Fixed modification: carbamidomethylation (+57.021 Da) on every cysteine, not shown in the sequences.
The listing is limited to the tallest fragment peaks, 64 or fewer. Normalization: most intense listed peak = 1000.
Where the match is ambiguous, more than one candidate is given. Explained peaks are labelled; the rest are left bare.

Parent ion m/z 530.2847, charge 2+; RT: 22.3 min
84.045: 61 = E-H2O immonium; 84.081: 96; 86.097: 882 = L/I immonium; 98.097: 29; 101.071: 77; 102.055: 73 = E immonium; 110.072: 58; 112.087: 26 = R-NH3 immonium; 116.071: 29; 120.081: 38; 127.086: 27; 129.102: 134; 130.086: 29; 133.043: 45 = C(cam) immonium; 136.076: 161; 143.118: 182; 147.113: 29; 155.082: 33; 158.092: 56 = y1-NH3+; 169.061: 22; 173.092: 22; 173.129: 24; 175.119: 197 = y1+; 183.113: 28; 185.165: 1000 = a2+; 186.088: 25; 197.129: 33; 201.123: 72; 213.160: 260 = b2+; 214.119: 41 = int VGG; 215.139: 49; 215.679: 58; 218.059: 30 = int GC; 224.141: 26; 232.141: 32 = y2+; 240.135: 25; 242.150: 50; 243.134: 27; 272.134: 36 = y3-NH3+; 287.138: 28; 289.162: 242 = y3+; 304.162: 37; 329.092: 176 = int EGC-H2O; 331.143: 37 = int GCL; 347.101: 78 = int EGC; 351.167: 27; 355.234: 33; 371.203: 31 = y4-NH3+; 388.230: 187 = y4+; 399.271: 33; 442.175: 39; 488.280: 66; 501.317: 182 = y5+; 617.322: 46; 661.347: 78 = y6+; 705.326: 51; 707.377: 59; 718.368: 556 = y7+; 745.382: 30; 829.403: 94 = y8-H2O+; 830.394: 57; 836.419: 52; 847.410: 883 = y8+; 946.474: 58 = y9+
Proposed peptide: LVEGCLVGGR
Probability: 99%
Monoisotopic mass: 1058.5543 Da
Mass error: +0.5 ppm
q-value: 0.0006
Protein match: NADH dehydrogenase [ubiquinone] flavoprotein 1, mitochondrial (Ndufv1, Q91YT0)
Residues: 138-147
Observed mass: 1058.555 Da

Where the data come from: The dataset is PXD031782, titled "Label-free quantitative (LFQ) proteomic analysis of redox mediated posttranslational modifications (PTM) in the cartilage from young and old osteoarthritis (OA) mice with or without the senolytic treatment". Species of origin: Mus musculus. The study asks whether intra-articular senolytic treatment (UBX0101, a p53/MDM2 interaction inhibitor) changes oxidative post-translational modifications (advanced glycation and lipoxidation end products) and protein abundance in knee joint cartilage of young and aged mice with surgically induced osteoarthritis. Young (10 week) and aged (19 month) male mice received anterior cruciate ligament transection and then vehicle or UBX0101 injections, and cartilage proteins were analysed by label-free proteomics. Sample details: strain: C57BL/6; material: knee joint cartilage; health: osteoarthritis (anterior cruciate ligament transection). Enzyme used for proteolysis: trypsin. Run on Q Exactive HF.